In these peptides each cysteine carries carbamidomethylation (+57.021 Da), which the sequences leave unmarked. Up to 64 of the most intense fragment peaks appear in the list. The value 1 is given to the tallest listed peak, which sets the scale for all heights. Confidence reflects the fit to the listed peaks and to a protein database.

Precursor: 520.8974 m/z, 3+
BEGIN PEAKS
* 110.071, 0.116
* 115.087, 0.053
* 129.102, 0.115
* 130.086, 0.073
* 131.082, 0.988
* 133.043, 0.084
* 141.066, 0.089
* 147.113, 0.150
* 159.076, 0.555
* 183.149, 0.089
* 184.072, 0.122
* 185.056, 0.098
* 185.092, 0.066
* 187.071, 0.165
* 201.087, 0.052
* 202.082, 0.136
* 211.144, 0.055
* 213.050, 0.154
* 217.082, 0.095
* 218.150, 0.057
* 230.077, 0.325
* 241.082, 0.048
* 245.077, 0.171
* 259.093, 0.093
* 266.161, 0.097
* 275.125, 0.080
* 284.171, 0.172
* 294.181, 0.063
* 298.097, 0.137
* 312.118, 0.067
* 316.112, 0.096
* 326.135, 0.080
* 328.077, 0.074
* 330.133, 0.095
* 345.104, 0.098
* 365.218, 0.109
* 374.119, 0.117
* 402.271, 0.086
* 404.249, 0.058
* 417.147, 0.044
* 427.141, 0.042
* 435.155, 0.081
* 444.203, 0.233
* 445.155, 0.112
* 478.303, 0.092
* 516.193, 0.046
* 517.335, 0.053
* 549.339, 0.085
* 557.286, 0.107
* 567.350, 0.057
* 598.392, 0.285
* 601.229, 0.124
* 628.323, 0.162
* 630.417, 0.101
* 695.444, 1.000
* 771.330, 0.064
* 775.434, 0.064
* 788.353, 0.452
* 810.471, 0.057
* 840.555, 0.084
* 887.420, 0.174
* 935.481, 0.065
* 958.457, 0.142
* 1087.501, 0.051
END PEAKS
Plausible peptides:
1) SAADEEAVCAICHK, probability 99%
Theoretical neutral mass: 1559.6708 Da
Mass error: -0.3 ppm
Share of listed intensity explained: 45%
Bonds covered: 10 of 13
Neutral mass: 1559.670 Da
Specificity: one end was not made by the enzyme
Annotation:
110.07 imm. H
129.10 y1-H2O
130.09 y1-NH3
131.08 a2
133.04 imm. C(cam)
141.07 b2-H2O
147.11 y1
159.08 b2
266.16 y2-H2O
284.17 y2
316.11 internal-ADE
374.12 internal-DEE
444.20 y3
445.16 internal-ADEE
557.29 y4
628.32 y5
771.33 y6-NH3
788.35 y6
887.42 y7
958.46 y8
1087.50 y9

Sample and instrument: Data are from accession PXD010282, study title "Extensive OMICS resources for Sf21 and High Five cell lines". Organisms in this study: Spodoptera frugiperda and Trichoplusia ni. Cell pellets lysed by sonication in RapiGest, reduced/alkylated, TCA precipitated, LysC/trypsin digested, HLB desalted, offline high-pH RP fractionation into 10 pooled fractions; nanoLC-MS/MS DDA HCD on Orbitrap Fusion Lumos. Conditions of this sample: strain: Sf21; material: cells; extract: tryptic peptides, high pH reversed-phase prefractionated; method: MaxQuant Andromeda peak list, HCD FTMS. Digestion enzyme: trypsin. Processing: isotope clusters collapsed and converted to charge 1; other peaks left as measured.